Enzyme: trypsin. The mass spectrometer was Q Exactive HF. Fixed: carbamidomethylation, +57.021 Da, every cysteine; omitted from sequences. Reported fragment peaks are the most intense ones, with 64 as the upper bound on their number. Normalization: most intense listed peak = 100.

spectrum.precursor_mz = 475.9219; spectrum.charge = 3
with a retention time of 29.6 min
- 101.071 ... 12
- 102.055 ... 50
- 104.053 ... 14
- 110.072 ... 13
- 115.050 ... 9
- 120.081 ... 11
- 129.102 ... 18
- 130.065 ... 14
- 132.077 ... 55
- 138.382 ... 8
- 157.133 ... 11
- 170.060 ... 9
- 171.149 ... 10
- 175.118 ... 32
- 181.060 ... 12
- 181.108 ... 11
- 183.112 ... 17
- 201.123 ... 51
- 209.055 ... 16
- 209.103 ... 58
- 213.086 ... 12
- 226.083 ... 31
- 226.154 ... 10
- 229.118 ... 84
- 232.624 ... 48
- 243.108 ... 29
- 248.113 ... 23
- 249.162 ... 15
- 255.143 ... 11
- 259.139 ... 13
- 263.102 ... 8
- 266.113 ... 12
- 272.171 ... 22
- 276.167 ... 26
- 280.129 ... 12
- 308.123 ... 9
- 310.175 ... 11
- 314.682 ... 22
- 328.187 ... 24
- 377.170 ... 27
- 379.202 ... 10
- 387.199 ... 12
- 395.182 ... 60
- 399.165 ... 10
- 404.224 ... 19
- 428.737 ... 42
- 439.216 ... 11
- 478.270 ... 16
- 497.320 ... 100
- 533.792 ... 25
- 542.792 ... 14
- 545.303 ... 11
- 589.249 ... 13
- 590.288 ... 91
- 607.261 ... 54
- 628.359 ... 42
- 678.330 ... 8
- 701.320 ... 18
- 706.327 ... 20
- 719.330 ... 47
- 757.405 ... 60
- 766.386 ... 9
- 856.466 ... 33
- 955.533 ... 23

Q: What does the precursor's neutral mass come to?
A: In daltons, 1424.744, from (m/z − 1.00728) × 3.

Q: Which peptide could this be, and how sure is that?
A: NQVEVVEMPKPR
Conf.: 99%

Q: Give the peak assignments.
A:
mz,ion
101.07,immonium Q
102.06,immonium E
104.05,immonium M
175.12,y1+
226.08,b2-NH3+
243.11,b2+
249.16,y4++
255.14,y2-NH3+
272.17,y2+
310.18,VEV-H2O internal
314.68,y5++
328.19,VEV internal
379.20,y6++
428.74,y7++
478.27,y8++
497.32,y4+
533.79,y9-H2O++
542.79,y9++
628.36,y5+
757.41,y6+
856.47,y7+
955.53,y8+
Another precursor seems to contribute: HAWPDVEDAQTR/3 at m/z 475.56, with b2+ 209.10, y2+ 276.17, b3+ 395.18, y3+ 404.22, y5+ 590.29, b5+ 607.26, b6+ 706.33, y6+ 719.33